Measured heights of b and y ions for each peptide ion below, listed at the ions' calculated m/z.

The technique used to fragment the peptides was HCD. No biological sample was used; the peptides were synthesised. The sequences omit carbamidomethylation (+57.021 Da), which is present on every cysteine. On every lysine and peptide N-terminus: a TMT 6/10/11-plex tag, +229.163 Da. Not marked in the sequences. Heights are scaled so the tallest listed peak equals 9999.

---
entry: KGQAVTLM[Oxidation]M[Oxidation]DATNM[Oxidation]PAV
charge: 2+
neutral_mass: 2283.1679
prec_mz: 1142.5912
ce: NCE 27
x: [286.176, 433.212, 547.254, 587.428, 648.302, 719.339, 772.508, 783.425, 818.944, 843.545, 869.468, 926.489, 942.614, 1000.007, 1048.533, 1084.052, 1156.745, 1303.781, 1565.843]
RelativeIntensity: [3401, 1300, 500, 800, 400, 600, 600, 2500, 900, 500, 1300, 4399, 2199, 9999, 300, 2700, 1300, 600, 500]
assignment: ["y3+", "y4+", "y5+", "b1+", "y6+", "y7+", "b3+", "b10++", "b11++", "b4+", "b12++", "b13++", "b5+", "b14++", "b15++", "b16++", "b7+", "b8+", "b10+"]

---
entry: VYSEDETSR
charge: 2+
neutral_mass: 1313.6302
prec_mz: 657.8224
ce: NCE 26
x: [175.119, 262.151, 329.239, 363.199, 492.241, 607.268, 708.377, 736.311, 823.404, 952.446, 986.406, 1053.494, 1140.526]
RelativeIntensity: [2400, 500, 4499, 2800, 9999, 1899, 2099, 400, 9398, 3701, 4899, 1700, 1500]
assignment: ["y1+", "y2+", "b1+", "y3+", "y4+", "y5+", "b4+", "y6+", "b5+", "b6+", "y8+", "b7+", "b8+"]

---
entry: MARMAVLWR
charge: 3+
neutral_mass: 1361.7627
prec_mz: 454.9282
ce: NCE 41
x: [175.119, 294.678, 360.198, 361.211, 395.717, 432.248, 445.251, 474.282, 501.793, 573.351, 594.833, 644.388, 775.428, 790.427, 889.495, 1002.579]
RelativeIntensity: [9999, 3076, 1099, 4724, 2966, 3405, 3405, 4504, 2417, 3845, 659, 4834, 4614, 989, 1538, 659]
assignment: ["y1+", "b3++", "b4++", "b1+", "b5++", "b2+", "b6++", "y3+", "b7++", "y4+", "b8++", "y5+", "y6+", "b5+", "b6+", "b7+"]

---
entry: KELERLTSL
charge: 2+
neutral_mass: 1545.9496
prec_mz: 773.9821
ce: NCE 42
x: [132.102, 219.134, 320.182, 479.802, 557.853, 587.428, 589.367, 614.395, 664.919, 708.435, 716.471, 718.409, 829.555, 831.493, 958.597, 960.536]
RelativeIntensity: [1224, 3674, 612, 7348, 9999, 5307, 9184, 1428, 2041, 2856, 5102, 3061, 1632, 4897, 3674, 2245]
assignment: ["y1+", "y2+", "y3+", "b4++", "b5++", "b1+", "y5+", "b6++", "b7++", "b8++", "b2+", "y6+", "b3+", "y7+", "b4+", "y8+"]

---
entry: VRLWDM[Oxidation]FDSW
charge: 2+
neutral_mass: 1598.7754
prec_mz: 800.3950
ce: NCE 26
x: [205.097, 292.129, 329.239, 450.269, 485.340, 523.786, 597.321, 598.424, 654.834, 698.350, 701.260, 784.503, 899.530, 1046.565, 1271.551, 1308.661, 1395.693]
RelativeIntensity: [800, 1300, 400, 2800, 300, 500, 400, 300, 9999, 3300, 800, 400, 2500, 400, 300, 1000, 500]
assignment: ["y1+", "y2+", "b1+", "b5++", "b2+", "b6++", "b7++", "b3+", "b8++", "b9++", "y5+", "b4+", "b5+", "b6+", "y9+", "b8+", "b9+"]

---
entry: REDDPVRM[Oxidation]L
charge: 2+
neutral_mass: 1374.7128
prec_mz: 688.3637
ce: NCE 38
x: [373.188, 386.271, 515.314, 549.299, 622.816, 630.341, 631.360, 745.368, 746.387]
RelativeIntensity: [612, 816, 408, 1428, 204, 3061, 4284, 9999, 2448]
assignment: ["b4++", "b1+", "b2+", "b7++", "b8++", "b3+", "y5+", "b4+", "y6+"]

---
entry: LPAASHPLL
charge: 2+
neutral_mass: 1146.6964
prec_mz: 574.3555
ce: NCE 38
x: [245.186, 342.239, 343.254, 403.232, 403.740, 440.307, 452.266, 479.298, 508.808, 511.344, 582.381, 669.413, 805.457, 806.472]
RelativeIntensity: [2199, 4499, 6298, 200, 4399, 300, 900, 200, 900, 1200, 3501, 9999, 500, 3300]
assignment: ["y2+", "y3+", "b1+", "y8++", "b6++", "b2+", "b7++", "y4+", "b8++", "b3+", "b4+", "b5+", "y8+", "b6+"]